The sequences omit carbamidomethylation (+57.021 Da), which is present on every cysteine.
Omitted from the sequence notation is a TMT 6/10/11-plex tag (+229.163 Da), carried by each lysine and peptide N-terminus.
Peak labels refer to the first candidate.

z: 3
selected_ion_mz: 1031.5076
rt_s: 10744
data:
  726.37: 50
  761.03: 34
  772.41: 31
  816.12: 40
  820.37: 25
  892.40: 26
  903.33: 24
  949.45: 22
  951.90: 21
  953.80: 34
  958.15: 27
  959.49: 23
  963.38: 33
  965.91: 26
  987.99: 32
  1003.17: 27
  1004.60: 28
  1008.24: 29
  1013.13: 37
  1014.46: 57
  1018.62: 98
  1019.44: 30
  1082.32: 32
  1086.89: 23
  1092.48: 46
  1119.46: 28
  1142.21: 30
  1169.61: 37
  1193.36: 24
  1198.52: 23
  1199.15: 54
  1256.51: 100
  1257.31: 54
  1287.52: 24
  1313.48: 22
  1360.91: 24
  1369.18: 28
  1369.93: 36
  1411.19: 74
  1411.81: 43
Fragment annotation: b19++ 1256.51; b12++ 816.12; b8 1169.61; b11++ 772.41; a7 1004.60; b21++ 1369.18; b6 903.33; b18++ 1198.52
Likeliest peptide: IVMLCGEHPNYSFEQFVDDLLTVH
Confidence: more likely than not, 70%
Runners-up: nothing close
Measured neutral mass: 3091.501 Da

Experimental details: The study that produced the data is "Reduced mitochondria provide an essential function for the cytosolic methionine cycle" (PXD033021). Source organism: Paratrimastix pyriformis. Experimental condition: material: cells; tmt channels: differential centrifugation subcellular fractions (LOPIT). The protein sample was treated with trypsin for digestion. Spectra were acquired by CID fragmentation; the instrument was Orbitrap Fusion. Low-resolution MS/MS; allow 0.5 m/z on fragment masses.